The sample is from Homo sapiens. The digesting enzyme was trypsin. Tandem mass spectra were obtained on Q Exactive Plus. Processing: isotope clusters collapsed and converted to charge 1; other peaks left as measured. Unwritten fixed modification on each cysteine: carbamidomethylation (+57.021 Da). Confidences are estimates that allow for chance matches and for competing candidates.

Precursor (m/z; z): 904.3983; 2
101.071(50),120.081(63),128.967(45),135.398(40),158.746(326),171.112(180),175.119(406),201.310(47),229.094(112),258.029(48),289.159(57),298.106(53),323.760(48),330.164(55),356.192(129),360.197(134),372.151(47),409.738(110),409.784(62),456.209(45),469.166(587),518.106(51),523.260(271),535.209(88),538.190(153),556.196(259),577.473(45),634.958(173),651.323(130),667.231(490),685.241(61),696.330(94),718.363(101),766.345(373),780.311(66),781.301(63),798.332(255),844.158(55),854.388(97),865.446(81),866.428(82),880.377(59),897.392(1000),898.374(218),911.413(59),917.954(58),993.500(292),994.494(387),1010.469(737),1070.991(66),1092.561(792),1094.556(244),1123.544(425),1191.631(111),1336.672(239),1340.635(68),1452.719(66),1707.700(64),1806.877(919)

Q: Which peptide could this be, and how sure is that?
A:
1. (pyro)-QEGGNSELIMDQYANR: 0.99

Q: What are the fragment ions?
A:
y(1)+	175.119
y(2)+	289.159
y(3)+	360.197
y(4)+	523.260
y(5)+	651.323
y(6)+	766.345
y(7)+	897.392
y(8)+	1010.469
y(9)+	1123.544
b(3)+	298.106
b(5)+	469.166
b(6)+	556.196
b(7)+	685.241
b(8)+	798.332
b(9)+	911.413
y(7)-NH3+	880.377
b(6)-H2O+	538.190
b(7)-H2O+	667.231
b(8)-H2O+	780.311
b(8)-NH3+	781.301
int. GGN	229.094
int. SEL	330.164
immonium Q	101.071

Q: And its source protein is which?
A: A-kinase anchor protein 11 (AKAP11, Q9UKA4), residues 1355 to 1370.

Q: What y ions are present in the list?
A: y1, y2, y3, y4, y5, y6, y7, y8 and y9.

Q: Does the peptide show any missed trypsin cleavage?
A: Missed cleavages: none.